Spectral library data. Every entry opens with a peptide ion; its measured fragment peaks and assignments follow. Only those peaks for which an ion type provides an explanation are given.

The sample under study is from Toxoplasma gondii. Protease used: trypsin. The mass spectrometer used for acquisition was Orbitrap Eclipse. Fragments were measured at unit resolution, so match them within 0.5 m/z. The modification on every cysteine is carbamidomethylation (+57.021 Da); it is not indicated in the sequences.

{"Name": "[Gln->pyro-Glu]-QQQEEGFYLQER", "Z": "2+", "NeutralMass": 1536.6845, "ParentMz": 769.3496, "data": {"912.6": [100, "y7"], "368.2": [65, "b3"], "708.5": [56, "y5"], "913.6": [53, "y7 13C"], "240.1": [46, "b2"], "545.4": [46, "y4"], "1041.7": [39, "y8"], "432.3": [38, "y3"], "175.1": [38, "y1"], "497.3": [38, "b4"], "1042.7": [32, "y8 13C"], "1170.7": [29, "y9"], "304.2": [27, "y2"], "683.4": [27, "b6"], "120.1": [27, "imm. F"], "855.6": [22, "y6"], "351.2": [21, "b3-17"], "136.1": [16, "imm. Y"], "1024.6": [16, "y8-17"], "1171.7": [15, "y9 13C"], "546.3": [14, "y4 13C"], "856.5": [13, "y6 13C"], "760.7": [13, "p-18^2"]}}
Conf.: 99%

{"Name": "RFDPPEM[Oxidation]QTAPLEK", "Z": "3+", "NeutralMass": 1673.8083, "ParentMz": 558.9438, "data": {"419.3": [100, "b3"], "516.3": [93, "b4"], "486.3": [75, "y4"], "742.4": [49, "b6"], "531.9": [43, "y9^2"], "658.4": [38, "y6"], "129.1": [33, "y1-18 or a1"], "420.3": [32, "b3 13C"], "517.2": [30, "b4 13C"], "743.4": [29, "b6 13C"], "786.6": [25, "y7"], "769.5": [23, "y7-17"], "276.1": [19, "y2"], "147.0": [19, "y1"], "889.5": [18, "b7"], "445.3": [17, "b7^2"], "677.6": [17, "y12-18^2"], "553.1": [15, "p-18^3"], "487.3": [15, "y4 13C"], "499.4": [14, "b4-17"], "258.2": [14, "y2-18"]}}
Conf.: 99%

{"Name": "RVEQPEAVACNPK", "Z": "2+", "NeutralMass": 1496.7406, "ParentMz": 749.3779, "data": {"244.2": [100, "y2"], "1254.6": [55, "b11"], "1255.6": [37, "b11 13C"], "740.8": [32, "p-18^2"], "513.3": [26, "b4"], "980.6": [26, "b9"], "1226.7": [24, "a11"], "810.5": [22, "b7"], "739.4": [21, "b6"], "1140.6": [20, "b10"], "909.6": [20, "b8"], "406.0": [16, "b7^2"], "129.1": [15, "a1 or y1-18"], "1141.6": [15, "b10 13C"], "147.1": [15, "y1"], "226.1": [14, "y2-18"], "358.2": [14, "y3"], "881.5": [14, "a8"], "910.6": [13, "b8 13C"], "589.3": [13, "y5"], "455.5": [13, "b8^2"], "341.2": [13, "y3-17"], "518.4": [12, "y4"], "385.2": [10, "b3"], "811.5": [9, "b7 13C"], "1113.6": [9, "y10"]}}
Conf.: 99%

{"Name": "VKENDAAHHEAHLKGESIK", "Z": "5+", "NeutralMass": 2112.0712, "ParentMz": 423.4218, "data": {"129.1": [100, "y1-18"], "110.0": [55, "imm. H"], "625.0": [38, "y11^2"], "147.1": [33, "y1"], "533.4": [29, "y5"], "629.4": [29, "a6 or y17^3"], "661.5": [21, "y6"], "510.2": [18, "y14^3"], "417.1": [17, "y11^3"], "586.5": [16, "b5"], "556.6": [14, "y10^2"], "347.3": [12, "y3"], "774.6": [12, "y7"], "492.0": [12, "y9^2"]}}
Conf.: 99%

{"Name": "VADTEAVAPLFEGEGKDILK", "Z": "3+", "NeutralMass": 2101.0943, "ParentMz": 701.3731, "data": {"673.6": [100, "y12^2 or y6"], "709.2": [50, "y13^2"], "1345.9": [48, "y12"], "171.1": [33, "b2"], "143.1": [31, "a2"], "1346.9": [26, "y12 13C"], "859.6": [22, "y8"], "417.2": [19, "y11^3"], "794.0": [17, "y15^2"], "120.0": [17, "imm. F"], "758.7": [17, "y14^2"], "286.2": [15, "b3"], "1135.7": [15, "y10"], "1418.0": [14, "y13 13C"], "988.6": [13, "y9"], "1416.9": [13, "y13"], "488.2": [12, "a5 or y4"], "967.0": [12, "y18^2"], "858.8": [11, "y16^2"], "568.4": [11, "y10^2"], "587.3": [10, "b6"], "516.3": [10, "b5"], "1136.7": [10, "y10 13C"], "989.6": [10, "y9 13C"], "129.1": [10, "y1-18"], "909.3": [9, "y17^2"], "695.5": [9, "p-18^3"]}}
Conf.: 99%